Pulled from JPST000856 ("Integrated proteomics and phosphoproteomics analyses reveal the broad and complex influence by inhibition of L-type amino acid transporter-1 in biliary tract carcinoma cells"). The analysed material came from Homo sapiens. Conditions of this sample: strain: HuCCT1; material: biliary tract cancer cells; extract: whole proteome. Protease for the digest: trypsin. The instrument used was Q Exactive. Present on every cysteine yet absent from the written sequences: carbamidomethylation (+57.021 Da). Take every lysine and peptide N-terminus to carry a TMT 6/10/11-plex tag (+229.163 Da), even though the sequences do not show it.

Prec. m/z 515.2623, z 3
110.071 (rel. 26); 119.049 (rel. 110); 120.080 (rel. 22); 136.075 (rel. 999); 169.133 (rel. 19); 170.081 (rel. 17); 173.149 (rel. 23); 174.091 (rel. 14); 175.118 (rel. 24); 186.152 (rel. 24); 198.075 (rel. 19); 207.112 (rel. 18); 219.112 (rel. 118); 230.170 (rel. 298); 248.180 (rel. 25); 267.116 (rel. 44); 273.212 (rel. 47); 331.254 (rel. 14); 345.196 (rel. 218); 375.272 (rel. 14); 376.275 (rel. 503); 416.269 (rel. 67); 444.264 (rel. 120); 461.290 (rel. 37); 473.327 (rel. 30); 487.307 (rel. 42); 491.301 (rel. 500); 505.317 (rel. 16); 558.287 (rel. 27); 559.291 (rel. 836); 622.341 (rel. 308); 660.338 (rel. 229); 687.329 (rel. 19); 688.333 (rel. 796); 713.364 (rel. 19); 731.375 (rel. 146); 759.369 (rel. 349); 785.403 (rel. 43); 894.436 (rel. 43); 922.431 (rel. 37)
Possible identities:
* DVDEAYMN[Deamidated]K - high
Formula: C61[13C]8H108N12[15N]2O23S
Calculated mass: 1542.7642 Da
Mass error: +0.6 ppm
Share of listed intensity explained: 88%
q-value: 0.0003
Species: Homo sapiens
Measured neutral mass: 1542.765 Da
Order taken from the database: none
Peak identities:
Y immonium 136.075
tag ion 230.170
b1 345.196
y1 376.275
a2 416.269
b2 444.264
y2 491.301
b3 559.291
y3 622.341
a4 660.338
b4 688.333
a5 731.375
b5 759.369
y4 785.403
a6 894.436
b6 922.431